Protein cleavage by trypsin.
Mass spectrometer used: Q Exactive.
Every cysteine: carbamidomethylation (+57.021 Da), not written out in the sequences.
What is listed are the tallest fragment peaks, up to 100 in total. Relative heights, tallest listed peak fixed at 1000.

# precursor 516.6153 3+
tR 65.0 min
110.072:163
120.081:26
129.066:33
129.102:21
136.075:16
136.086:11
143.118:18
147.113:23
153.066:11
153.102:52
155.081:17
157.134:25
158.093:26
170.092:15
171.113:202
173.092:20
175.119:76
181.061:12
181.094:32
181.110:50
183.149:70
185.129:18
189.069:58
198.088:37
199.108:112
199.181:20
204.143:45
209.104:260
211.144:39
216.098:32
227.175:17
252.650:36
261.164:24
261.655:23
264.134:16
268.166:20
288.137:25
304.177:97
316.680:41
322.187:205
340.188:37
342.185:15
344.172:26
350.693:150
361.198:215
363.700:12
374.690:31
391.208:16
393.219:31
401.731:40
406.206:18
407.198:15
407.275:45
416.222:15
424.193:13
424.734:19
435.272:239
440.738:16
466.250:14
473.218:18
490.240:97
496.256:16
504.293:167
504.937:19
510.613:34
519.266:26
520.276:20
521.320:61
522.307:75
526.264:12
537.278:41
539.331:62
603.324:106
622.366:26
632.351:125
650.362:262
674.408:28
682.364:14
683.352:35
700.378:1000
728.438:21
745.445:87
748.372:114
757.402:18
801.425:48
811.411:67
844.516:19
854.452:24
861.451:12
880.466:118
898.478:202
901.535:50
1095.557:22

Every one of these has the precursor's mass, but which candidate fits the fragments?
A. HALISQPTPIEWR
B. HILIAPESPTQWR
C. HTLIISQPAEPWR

Option A: HALISQPTPIEWR. Matched b and y fragment ions: 15 for A, 2 for B and 2 for C.

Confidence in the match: 0.99
Peak assignments: y1 = 175.119; y2 = 361.198; y3 = 490.240; y4 = 603.324; y5 = 700.378; y5++ = 350.693; y6 = 801.425; y7 = 898.478; b2 = 209.104; b3 = 322.187; b4 = 435.272; b5 = 522.307; b5++ = 261.655; b6 = 650.362; b8++ = 424.734; y1-NH3 = 158.093; y2-NH3 = 344.172; y3-NH3 = 473.218; y5-H2O = 682.364; y5-NH3 = 683.352; y7-H2O = 880.466; y7-H2O++ = 440.738; y9-H2O = 1095.557; b3-H2O = 304.177; b5-H2O = 504.293; b5-H2O++ = 252.650; b6-H2O = 632.351; b6-H2O++ = 316.680; b8-NH3++ = 416.222; a2 = 181.110; a4 = 407.275; a6 = 622.366; p-H2O+++ = 510.613; internal AL-CO = 157.134; internal PT-CO = 171.113; internal PI-CO = 183.149; internal AL = 185.129; internal SQ-H2O = 198.088; internal PT = 199.108; internal LI-CO = 199.181; internal PI = 211.144; internal SQ = 216.098; internal LI = 227.175; internal PIE = 340.188; internal PIEW = 526.264; imm(H) = 110.072